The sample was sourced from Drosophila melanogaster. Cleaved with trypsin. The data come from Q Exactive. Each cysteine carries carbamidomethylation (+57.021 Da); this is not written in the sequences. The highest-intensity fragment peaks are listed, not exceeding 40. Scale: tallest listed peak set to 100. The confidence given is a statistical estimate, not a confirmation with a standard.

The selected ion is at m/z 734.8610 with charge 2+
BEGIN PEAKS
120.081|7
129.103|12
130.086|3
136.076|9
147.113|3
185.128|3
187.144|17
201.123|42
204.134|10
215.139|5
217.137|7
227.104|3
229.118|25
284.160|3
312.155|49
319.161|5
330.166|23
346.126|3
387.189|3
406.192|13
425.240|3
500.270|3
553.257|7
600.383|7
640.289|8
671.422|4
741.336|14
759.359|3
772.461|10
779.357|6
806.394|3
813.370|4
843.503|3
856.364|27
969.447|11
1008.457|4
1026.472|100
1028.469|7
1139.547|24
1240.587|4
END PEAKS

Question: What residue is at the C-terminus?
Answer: Residue: lysine (K).

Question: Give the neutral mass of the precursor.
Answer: 1467.707 Da. Working: subtract the proton mass 1.00728 from the m/z, then multiply by 2.

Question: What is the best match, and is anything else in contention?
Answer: DLTIGLDTSFSDGK
Conf.: almost certain

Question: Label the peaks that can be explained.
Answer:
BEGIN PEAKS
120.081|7 immonium F
129.103|12 y1-H2O
130.086|3 y1-NH3
136.076|9 ?
147.113|3 y1
185.128|3 ?
187.144|17 int(LT-CO)
201.123|42 a2
204.134|10 y2
215.139|5 int(LT)
217.137|7 ?
227.104|3 ?
229.118|25 b2
284.160|3 ?
312.155|49 b3-H2O
319.161|5 y3
330.166|23 b3
346.126|3 ?
387.189|3 int(GLDT)
406.192|13 y4
425.240|3 b4-H2O
500.270|3 b5
553.257|7 y5
600.383|7 ?
640.289|8 y6
671.422|4 ?
741.336|14 y7
759.359|3 ?
772.461|10 ?
779.357|6 ?
806.394|3 ?
813.370|4 ?
843.503|3 ?
856.364|27 y8
969.447|11 y9
1008.457|4 y10-H2O
1026.472|100 y10
1028.469|7 ?
1139.547|24 y11
1240.587|4 y12
END PEAKS

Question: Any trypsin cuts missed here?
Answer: None present.

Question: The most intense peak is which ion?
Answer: m/z 1026.472 = y10; the last 10 residues (GLDTSFSDGK), charge 1+.